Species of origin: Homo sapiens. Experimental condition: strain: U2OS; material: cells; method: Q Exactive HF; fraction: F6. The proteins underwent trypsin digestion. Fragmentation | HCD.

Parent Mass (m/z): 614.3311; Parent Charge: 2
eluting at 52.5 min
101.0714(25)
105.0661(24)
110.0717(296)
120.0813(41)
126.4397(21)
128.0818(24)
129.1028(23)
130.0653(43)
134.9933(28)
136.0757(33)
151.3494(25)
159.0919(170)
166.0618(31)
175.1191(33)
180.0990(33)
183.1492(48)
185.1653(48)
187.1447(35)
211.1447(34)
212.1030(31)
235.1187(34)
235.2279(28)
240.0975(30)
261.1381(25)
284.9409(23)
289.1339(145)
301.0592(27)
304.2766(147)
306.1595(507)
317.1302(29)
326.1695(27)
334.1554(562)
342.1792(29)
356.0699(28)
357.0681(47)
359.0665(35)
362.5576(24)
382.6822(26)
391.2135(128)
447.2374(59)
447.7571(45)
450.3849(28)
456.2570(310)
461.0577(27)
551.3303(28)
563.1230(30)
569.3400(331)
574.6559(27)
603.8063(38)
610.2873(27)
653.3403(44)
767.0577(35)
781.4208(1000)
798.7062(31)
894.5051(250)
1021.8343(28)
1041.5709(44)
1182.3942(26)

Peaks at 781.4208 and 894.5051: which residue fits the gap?
The distance between the peaks is 113.0843, which fits the residue mass of leucine or isoleucine (L/I), 113.0841.

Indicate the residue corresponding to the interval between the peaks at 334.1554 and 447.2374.
The peaks are 113.0820 apart, matching leucine or isoleucine (L/I) with residue mass 113.0841.

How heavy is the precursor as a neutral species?
Take the m/z, subtract 1.00728, multiply what remains by 2, and you get 1226.648 Da.

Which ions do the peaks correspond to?
175.1191 is y1+ +R; 456.2570 is y4+ +PPS; 569.3400 is y5+ +L; 781.4208 is y7+ +PD; 391.2135 is y7++; 894.5051 is y8+ +L; 447.7571 is y8++; 1041.5709 is y9+ +F; 334.1554 is b2+ +WF; 447.2374 is b3+ +L; 342.1792 is y3-NH3+; 551.3303 is y5-H2O+; 306.1595 is a2+; 183.1492 is int LP-CO; 211.1447 is int LP; 326.1695 is int LPD; 120.0813 is immonium F; 159.0919 is immonium W

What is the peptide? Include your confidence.
WFLPDLPPSR
Confidence: confident
Not ruled out: n/a

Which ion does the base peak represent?
m/z 781.4208: y7+, the last 7 residues (PDLPPSR), charge 1+.

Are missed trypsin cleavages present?
Missed cleavages: none.